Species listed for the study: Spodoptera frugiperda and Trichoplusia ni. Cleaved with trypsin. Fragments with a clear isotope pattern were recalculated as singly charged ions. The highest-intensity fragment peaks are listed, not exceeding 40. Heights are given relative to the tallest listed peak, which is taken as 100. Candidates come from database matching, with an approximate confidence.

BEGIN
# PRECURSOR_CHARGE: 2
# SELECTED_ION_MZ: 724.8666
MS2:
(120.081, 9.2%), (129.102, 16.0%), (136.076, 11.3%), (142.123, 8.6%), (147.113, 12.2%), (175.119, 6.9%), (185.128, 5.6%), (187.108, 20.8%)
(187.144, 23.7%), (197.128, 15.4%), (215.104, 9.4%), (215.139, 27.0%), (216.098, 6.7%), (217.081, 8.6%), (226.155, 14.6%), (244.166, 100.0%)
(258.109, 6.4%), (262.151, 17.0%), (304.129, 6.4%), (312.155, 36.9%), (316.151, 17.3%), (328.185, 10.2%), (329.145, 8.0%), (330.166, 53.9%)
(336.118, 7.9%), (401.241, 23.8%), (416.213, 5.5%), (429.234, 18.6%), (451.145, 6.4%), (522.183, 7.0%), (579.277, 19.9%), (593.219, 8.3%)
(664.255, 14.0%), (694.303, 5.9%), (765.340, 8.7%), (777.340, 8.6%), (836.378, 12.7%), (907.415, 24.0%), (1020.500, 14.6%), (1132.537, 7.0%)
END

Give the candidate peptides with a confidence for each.
LTDVIAAADYGDPK 99%

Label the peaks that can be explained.
129.102: y(1)-H2O; 136.076: immonium Y; 147.113: y(1); 185.128: int IA; 187.108: int DV-CO; 187.144: a(2); 197.128: b(2)-H2O; 215.104: int DV; 215.139: b(2); 217.081: int TD; 226.155: y(2)-H2O; 244.166: y(2); 258.109: int AAD; 312.155: b(3)-H2O; 316.151: int TDV; 328.185: int DVI; 329.145: int AAAD; 330.166: b(3); 336.118: int DYG; 401.241: a(4); 416.213: y(4); 429.234: b(4); 451.145: int DYGD; 579.277: y(5); 694.303: y(6); 765.340: y(7); 836.378: y(8); 907.415: y(9); 1020.500: y(10)

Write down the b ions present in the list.
b2, b3 and b4.

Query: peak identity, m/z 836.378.
m/z 836.378, ion y(8), the last 8 residues (AADYGDPK), charge 1+.